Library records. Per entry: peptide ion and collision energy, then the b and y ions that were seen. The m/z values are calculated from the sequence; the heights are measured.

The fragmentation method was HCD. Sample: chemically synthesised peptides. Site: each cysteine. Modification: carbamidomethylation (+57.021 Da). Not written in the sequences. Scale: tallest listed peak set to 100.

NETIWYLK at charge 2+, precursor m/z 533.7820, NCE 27
	147.113 : 17 y1
	244.093 : 41 b2
	260.197 : 14 y2
	345.140 : 9 b3
	361.715 : 3 y5++
	412.239 : 1 y6++
	423.260 : 24 y3
	458.225 : 1 b4
	609.340 : 49 y4
	644.304 : 1 b5
	722.424 : 36 y5
	807.367 : 1 b6
	823.471 : 100 y6

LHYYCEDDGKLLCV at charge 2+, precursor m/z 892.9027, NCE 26
	251.150 : 100 b2
	278.117 : 43 y2
	391.201 : 9 y3
	414.214 : 54 b3
	504.285 : 4 y4
	577.277 : 11 b4
	632.380 : 2 y5
	641.264 : 8 b10++
	689.401 : 12 y6
	697.806 : 25 b11++
	737.308 : 6 b5
	754.348 : 17 b12++
	767.831 : 2 y12++
	804.428 : 8 y7
	834.363 : 21 b13++
	836.361 : 30 y13++
	866.350 : 7 b6
	919.455 : 6 y8
	981.377 : 10 b7
	1048.498 : 5 y9
	1096.404 : 12 b8
	1153.426 : 5 b9
	1208.529 : 16 y10
	1281.521 : 13 b10
	1371.592 : 29 y11
	1394.604 : 10 b11
	1507.689 : 22 b12
	1534.655 : 51 y12

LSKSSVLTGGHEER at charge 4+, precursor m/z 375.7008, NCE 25
	175.119 : 16 y1
	201.123 : 51 b2
	285.635 : 16 y4++
	300.151 : 5 y8+++
	304.162 : 34 y2
	314.146 : 14 y5++
	333.174 : 4 y9+++
	342.657 : 34 y6++
	393.180 : 100 y7++
	433.204 : 15 y3
	449.723 : 40 y8++
	462.904 : 30 y13+++
	499.257 : 7 y9++
	503.282 : 6 b5
	542.773 : 5 y10++
	570.263 : 5 y4
	586.289 : 25 y11++
	602.351 : 25 b6
	627.284 : 8 y5
	684.306 : 23 y6
	785.354 : 12 y7

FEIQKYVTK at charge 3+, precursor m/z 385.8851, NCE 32
	147.113 : 60 y1
	248.160 : 100 y2
	255.650 : 2 y4++
	277.118 : 58 b2
	319.697 : 3 y5++
	347.229 : 44 y3
	383.727 : 5 y6++
	390.202 : 6 b3
	440.269 : 13 y7++
	504.790 : 4 y8++
	510.292 : 52 y4
	518.261 : 2 b4
	638.387 : 41 y5
	646.356 : 2 b5
	766.446 : 28 y6
	809.419 : 3 b6
	879.530 : 1 y7

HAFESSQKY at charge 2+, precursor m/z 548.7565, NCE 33
	182.081 : 8 y1
	209.103 : 100 b2
	310.176 : 44 y2
	356.172 : 21 b3
	438.235 : 2 y3
	458.220 : 3 b8++
	485.214 : 34 b4
	525.267 : 4 y4
	572.246 : 22 b5
	612.299 : 11 y5
	659.278 : 23 b6
	741.341 : 10 y6
	787.337 : 33 b7
	888.410 : 26 y7
	915.432 : 4 b8
	959.447 : 18 y8

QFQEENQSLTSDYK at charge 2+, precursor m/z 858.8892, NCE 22
	147.113 : 13 y1
	276.134 : 44 b2
	310.176 : 50 y2
	425.203 : 20 y3
	512.235 : 73 y4
	533.235 : 17 b4
	613.283 : 93 y5
	662.278 : 13 b5
	721.326 : 56 y12++
	726.367 : 52 y6
	813.399 : 100 y7
	941.457 : 22 y8
	1055.500 : 97 y9
	1184.543 : 81 y10
	1313.586 : 79 y11
	1441.644 : 65 y12

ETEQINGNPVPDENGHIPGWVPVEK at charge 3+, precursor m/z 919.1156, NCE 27
	147.113 : 2 y1
	231.098 : 5 b2
	276.155 : 5 y2
	360.140 : 5 b3
	375.224 : 2 y3
	472.277 : 51 y4
	488.199 : 20 b4
	571.345 : 7 y5
	601.283 : 14 b5
	666.857 : 2 y12++
	715.326 : 3 b6
	731.378 : 3 y13++
	772.347 : 3 b7
	788.891 : 3 y14++
	814.446 : 4 y7
	837.418 : 100 y15++
	886.390 : 8 b8
	886.952 : 7 y16++
	911.499 : 58 y8
	935.478 : 80 y17++
	992.500 : 8 y18++
	1021.010 : 21 y19++
	1024.583 : 6 y9
	1078.032 : 42 y20++
	1082.511 : 4 b10
	1134.574 : 20 y21++
	1198.603 : 4 y22++
	1218.663 : 3 y11
	1263.125 : 2 y23++
	1332.706 : 1 y12
	1461.749 : 1 y13
	1673.828 : 16 y15

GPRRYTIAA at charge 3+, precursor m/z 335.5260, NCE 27
	161.092 : 19 y2
	234.146 : 4 b4++
	315.677 : 4 b5++
	366.201 : 85 b6++
	422.743 : 100 b7++
	458.262 : 82 b8++
	731.395 : 3 b6
	844.479 : 5 b7

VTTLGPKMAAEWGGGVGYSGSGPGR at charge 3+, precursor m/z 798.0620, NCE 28
	175.119 : 6 y1
	201.123 : 6 b2
	329.193 : 4 y3
	386.215 : 7 y4
	473.247 : 4 y5
	530.268 : 20 y6
	617.300 : 39 y7
	647.302 : 4 y14++
	671.845 : 4 b13++
	700.356 : 4 b14++
	728.866 : 8 b15++
	780.363 : 30 y8
	837.385 : 100 y9
	931.959 : 4 b19++
	936.453 : 12 y10
	960.955 : 5 y20++
	970.539 : 7 b10
	993.475 : 9 y11
	1050.496 : 17 y12
	1096.531 : 3 y23++
	1099.582 : 24 b11
	1107.518 : 31 y13
	1285.661 : 7 b12
	1293.597 : 3 y14
	1456.725 : 6 b15

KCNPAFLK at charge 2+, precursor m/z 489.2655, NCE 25
	147.113 : 43 y1
	250.618 : 1 b4++
	260.197 : 23 y2
	286.136 : 5 b5++
	289.133 : 9 b2
	359.671 : 5 b6++
	403.176 : 7 b3
	407.265 : 10 y3
	416.213 : 1 b7++
	425.218 : 6 y7++
	478.302 : 2 y4
	571.266 : 12 b5
	575.355 : 28 y5
	689.398 : 35 y6
	718.334 : 32 b6
	831.418 : 34 b7
	849.429 : 100 y7

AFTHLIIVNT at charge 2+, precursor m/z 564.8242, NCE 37
	120.066 : 22 y1
	219.113 : 5 b2
	234.108 : 21 y2
	285.655 : 1 b5++
	320.160 : 1 b3
	333.177 : 1 y3
	342.197 : 1 b6++
	448.274 : 1 b8++
	457.219 : 37 b4
	570.303 : 100 b5
	683.388 : 82 b6
	796.472 : 26 b7
	895.540 : 3 b8
	1009.583 : 1 b9

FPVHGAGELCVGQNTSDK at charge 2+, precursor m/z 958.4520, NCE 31
	147.113 : 20 y1
	245.128 : 38 b2
	262.140 : 21 y2
	344.197 : 10 b3
	349.172 : 31 y3
	450.219 : 29 y4
	481.256 : 38 b4
	538.277 : 14 b5
	564.262 : 32 y5
	609.314 : 22 b6
	666.336 : 6 b7
	692.321 : 8 y6
	733.846 : 4 b14++
	749.342 : 63 y7
	786.857 : 100 y15++
	795.378 : 19 b8
	836.391 : 8 y16++
	848.411 : 25 y8
	884.918 : 27 y17++
	885.399 : 27 b17++
	908.462 : 23 b9
	1008.441 : 23 y9
	1068.493 : 23 b10
	1121.526 : 20 y10
	1167.562 : 20 b11
	1224.583 : 15 b12
	1250.568 : 8 y11
	1307.590 : 27 y12
	1352.642 : 11 b13
	1378.627 : 19 y13
	1435.648 : 71 y14
	1466.685 : 8 b14
	1567.732 : 3 b15
	1572.707 : 23 y15
	1654.764 : 3 b16
	1671.776 : 9 y16

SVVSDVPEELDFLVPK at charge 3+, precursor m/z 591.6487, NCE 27
	147.113 : 9 y1
	187.108 : 15 b2
	244.166 : 100 y2
	343.234 : 17 y3
	456.318 : 10 y4
	488.235 : 12 b5
	587.304 : 55 b6
	593.821 : 59 y10++
	603.386 : 20 y5
	718.413 : 66 y6
	813.399 : 17 b8
	831.497 : 25 y7
	942.441 : 37 b9
	960.540 : 25 y8
	1170.552 : 16 b11
	1186.635 : 17 y10
	1317.621 : 10 b12

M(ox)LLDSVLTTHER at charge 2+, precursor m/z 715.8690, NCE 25
	175.119 : 12 y1
	261.127 : 96 b2
	304.162 : 14 y2
	374.211 : 77 b3
	441.220 : 22 y3
	471.754 : 4 y8++
	489.238 : 43 b4
	529.267 : 5 y9++
	542.268 : 28 y4
	576.270 : 11 b5
	585.809 : 30 y10++
	642.351 : 5 y11++
	643.316 : 62 y5
	675.338 : 25 b6
	756.400 : 89 y6
	788.422 : 10 b7
	855.468 : 28 y7
	889.470 : 3 b8
	942.500 : 48 y8
	990.518 : 1 b9
	1057.527 : 100 y9
	1127.577 : 3 b10
	1170.611 : 61 y10
	1256.619 : 4 b11
	1283.695 : 4 y11